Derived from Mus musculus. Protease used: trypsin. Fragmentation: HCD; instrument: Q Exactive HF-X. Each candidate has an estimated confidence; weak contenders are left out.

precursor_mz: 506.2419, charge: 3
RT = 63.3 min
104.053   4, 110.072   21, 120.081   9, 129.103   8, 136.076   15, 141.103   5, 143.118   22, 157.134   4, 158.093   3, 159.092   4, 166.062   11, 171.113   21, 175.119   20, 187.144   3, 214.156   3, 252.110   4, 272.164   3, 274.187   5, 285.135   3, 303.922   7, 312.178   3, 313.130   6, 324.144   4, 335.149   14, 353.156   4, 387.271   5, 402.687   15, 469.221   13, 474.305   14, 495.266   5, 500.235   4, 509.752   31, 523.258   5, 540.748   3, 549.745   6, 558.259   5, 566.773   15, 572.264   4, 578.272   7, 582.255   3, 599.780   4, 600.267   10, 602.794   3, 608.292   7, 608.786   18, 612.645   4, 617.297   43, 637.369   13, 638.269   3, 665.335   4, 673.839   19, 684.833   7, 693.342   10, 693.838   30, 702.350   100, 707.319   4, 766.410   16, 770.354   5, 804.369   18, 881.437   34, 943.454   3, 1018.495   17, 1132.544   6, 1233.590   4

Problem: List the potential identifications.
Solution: [Formyl]-HFVGMLPEKDC[Carbamidomethyl]R (probable)

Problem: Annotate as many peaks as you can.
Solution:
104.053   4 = imm. M, 110.072   21 = imm. H, 120.081   9 = imm. F, 129.103   8 = unassigned, 136.076   15 = unassigned, 141.103   5 = unassigned, 143.118   22 = unassigned, 157.134   4 = unassigned, 158.093   3 = y1-NH3, 159.092   4 = unassigned, 166.062   11 = b1, 171.113   21 = unassigned, 175.119   20 = y1, 187.144   3 = unassigned, 214.156   3 = unassigned, 252.110   4 = unassigned, 272.164   3 = unassigned, 274.187   5 = unassigned, 285.135   3 = a2, 303.922   7 = unassigned, 312.178   3 = unassigned, 313.130   6 = b2, 324.144   4 = unassigned, 335.149   14 = y2, 353.156   4 = unassigned, 387.271   5 = unassigned, 402.687   15 = y6^2, 469.221   13 = b4, 474.305   14 = unassigned, 495.266   5 = unassigned, 500.235   4 = prec-H2O^3, 509.752   31 = unassigned, 523.258   5 = unassigned, 540.748   3 = unassigned, 549.745   6 = unassigned, 558.259   5 = unassigned, 566.773   15 = unassigned, 572.264   4 = a5, 578.272   7 = y4, 582.255   3 = b5-H2O, 599.780   4 = unassigned, 600.267   10 = b5, 602.794   3 = y10^2, 608.292   7 = unassigned, 608.786   18 = unassigned, 612.645   4 = unassigned, 617.297   43 = unassigned, 637.369   13 = unassigned, 638.269   3 = unassigned, 665.335   4 = unassigned, 673.839   19 = unassigned, 684.833   7 = unassigned, 693.342   10 = unassigned, 693.838   30 = unassigned, 702.350   100 = unassigned, 707.319   4 = y5, 766.410   16 = unassigned, 770.354   5 = unassigned, 804.369   18 = y6, 881.437   34 = unassigned, 943.454   3 = unassigned, 1018.495   17 = unassigned, 1132.544   6 = unassigned, 1233.590   4 = unassigned